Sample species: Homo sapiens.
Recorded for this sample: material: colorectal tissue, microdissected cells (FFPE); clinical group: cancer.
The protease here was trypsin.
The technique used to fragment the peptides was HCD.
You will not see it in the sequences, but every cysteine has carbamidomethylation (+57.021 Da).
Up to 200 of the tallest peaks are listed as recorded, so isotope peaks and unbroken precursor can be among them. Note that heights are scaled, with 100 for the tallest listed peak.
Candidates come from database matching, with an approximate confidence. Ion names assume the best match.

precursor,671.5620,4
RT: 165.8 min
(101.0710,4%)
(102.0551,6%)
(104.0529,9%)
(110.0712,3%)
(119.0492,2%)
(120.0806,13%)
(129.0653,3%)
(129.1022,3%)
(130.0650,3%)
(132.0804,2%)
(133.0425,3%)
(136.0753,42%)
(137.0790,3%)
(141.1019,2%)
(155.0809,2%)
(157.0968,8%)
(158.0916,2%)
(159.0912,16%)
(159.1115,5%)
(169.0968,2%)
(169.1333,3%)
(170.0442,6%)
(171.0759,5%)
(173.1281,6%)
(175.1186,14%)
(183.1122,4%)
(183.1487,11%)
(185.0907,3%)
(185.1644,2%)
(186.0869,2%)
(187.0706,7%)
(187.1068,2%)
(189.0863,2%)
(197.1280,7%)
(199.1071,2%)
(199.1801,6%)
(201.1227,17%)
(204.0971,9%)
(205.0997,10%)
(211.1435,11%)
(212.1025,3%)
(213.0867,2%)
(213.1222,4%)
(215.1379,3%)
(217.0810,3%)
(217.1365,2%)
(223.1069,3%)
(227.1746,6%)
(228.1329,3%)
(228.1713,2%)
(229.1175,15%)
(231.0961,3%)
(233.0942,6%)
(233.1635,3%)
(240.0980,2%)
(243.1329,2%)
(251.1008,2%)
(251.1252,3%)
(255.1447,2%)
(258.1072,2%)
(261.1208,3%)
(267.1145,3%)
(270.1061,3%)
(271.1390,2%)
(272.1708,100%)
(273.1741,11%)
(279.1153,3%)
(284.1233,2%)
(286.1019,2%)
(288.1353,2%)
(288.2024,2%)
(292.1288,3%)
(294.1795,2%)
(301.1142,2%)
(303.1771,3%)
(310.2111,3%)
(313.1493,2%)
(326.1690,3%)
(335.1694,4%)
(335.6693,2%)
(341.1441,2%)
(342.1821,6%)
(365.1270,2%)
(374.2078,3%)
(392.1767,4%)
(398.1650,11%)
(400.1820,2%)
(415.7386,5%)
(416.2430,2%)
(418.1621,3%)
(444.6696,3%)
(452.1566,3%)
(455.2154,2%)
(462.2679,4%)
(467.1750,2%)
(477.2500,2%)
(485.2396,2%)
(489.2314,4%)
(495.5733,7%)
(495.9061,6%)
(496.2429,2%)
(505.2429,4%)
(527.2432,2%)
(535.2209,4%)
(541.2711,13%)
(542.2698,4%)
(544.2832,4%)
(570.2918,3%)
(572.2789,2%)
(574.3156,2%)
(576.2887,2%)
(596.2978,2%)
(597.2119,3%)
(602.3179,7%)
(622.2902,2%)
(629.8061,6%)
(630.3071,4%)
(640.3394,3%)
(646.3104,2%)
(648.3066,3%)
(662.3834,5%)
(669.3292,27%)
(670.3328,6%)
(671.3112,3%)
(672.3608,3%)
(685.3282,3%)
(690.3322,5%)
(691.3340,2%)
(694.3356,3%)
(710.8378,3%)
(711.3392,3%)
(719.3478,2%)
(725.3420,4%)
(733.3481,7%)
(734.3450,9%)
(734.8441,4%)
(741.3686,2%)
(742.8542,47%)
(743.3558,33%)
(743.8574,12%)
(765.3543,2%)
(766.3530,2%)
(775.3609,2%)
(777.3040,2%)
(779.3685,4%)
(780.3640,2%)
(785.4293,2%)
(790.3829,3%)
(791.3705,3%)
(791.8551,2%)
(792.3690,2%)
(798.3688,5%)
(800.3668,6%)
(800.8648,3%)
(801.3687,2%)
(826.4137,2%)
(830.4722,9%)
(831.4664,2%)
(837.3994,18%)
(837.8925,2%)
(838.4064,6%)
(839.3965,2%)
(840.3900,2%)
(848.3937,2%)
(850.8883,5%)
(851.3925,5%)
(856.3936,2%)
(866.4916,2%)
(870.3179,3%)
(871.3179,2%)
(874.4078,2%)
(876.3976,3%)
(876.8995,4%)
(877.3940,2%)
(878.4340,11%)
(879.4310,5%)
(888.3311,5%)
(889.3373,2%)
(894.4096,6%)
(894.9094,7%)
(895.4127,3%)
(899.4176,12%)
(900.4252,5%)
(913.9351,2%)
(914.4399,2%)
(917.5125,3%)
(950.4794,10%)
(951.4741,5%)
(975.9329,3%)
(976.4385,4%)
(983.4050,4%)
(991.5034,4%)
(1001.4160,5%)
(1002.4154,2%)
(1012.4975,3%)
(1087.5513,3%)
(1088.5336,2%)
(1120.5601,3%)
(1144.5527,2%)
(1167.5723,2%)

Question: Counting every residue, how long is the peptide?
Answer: Residues: 22.

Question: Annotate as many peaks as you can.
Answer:
y12++	742.8542
imm. Y	136.0753
y12++ 13C	743.3558
y6	837.3994
a2	201.1227
b2	229.1175
y1	175.1186
imm. F	120.0806
y12++ 13C2	743.8574
int(PENG)	398.1650
y7	950.4794
y12-NH3++	734.3450
imm. M	104.0529
b6	733.3481
y15++ 13C	894.9094
b5	602.3179
y12+++	495.5733
imm. E	102.0551
y10++	629.8061
int(PIM)	342.1821
y15++	894.4096
y6 13C	838.4064
y12+++ 13C	495.9061
y13++	800.3668
y14++ 13C	851.3925
y5	690.3322
y14++	850.8883
y7 13C	951.4741
y12-NH3++ 13C	734.8441
b3	392.1767
int(PENGH)	535.2209
y16++ 13C	976.4385
int(YPIM)	505.2429
imm. Q	101.0710
b4	489.2314
y8++	544.2832
y10++ 13C	630.3071
int(PENGHI)	648.3066
y13++ 13C	800.8648
y2	303.1771
imm. Y 13C	137.0790
y11++	694.3356
int(YPI)	374.2078
imm. C(cam)	133.0425
y8	1087.5513
imm. H	110.0712
y13-H2O++	791.3705
y16++	975.9329
y11-H2O++	685.3282
y15++ 13C2	895.4127
y13-NH3++	791.8551
int(PEN)	341.1441
int(YSTD)	467.1750
int(ENG)	301.1142
y12+++ 13C2	496.2429
y9	1144.5527
y4	576.2887
y13++ 13C2	801.3687
y5 13C	691.3340
y1-NH3	158.0916

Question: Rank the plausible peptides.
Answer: VEYPIMYSTDPENGHIFNCIQR
Confidence: near certain, 99%

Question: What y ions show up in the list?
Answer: y1, y2, y4, y5, y6, y7, y8, y9, y10, y11, y12, y13, y14, y15 and y16.

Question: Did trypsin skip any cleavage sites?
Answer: The peptide contains none.

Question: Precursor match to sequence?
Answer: Expected m/z 671.5624; deviation -0.7 ppm.